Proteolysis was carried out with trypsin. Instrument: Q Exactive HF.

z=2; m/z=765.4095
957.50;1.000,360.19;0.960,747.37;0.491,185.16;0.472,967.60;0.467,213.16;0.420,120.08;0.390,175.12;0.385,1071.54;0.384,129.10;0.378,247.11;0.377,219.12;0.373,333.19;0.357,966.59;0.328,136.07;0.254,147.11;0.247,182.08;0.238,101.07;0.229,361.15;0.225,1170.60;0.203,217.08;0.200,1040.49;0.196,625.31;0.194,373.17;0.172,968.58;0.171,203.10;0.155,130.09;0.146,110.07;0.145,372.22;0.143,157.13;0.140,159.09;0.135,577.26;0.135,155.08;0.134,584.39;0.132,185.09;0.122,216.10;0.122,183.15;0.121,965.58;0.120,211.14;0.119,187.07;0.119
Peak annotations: 147.11 is y(1), 333.19 is y(2), 577.26 is y(4), 747.37 is y(6), 957.50 is y(8), 1071.54 is y(9), 1170.60 is y(10), 213.16 is b(2), 360.19 is b(3), 129.10 is y(1)-H2O, 130.09 is y(1)-NH3, 185.16 is a(2), 183.15 is int. PI-CO, 211.14 is int. PI, 219.12 is int. VM(+15.99)-CO, 247.11 is int. VM(+15.99), 361.15 is int. M(+15.99)VN, 159.09 is imm(W)
Peptide call: LVM(+15.99)VNPIGLEDWK
Estimated probability: 0.90
Other contenders: none
Mods: oxidation on M3
Elemental formula: C70H112N16O20S
Error: +5.5 ppm
Precursor neutral mass: 1528.804 Da
Order not fixed by the main ion series: L1-V2, P6-I7, G8-L9, E10-D11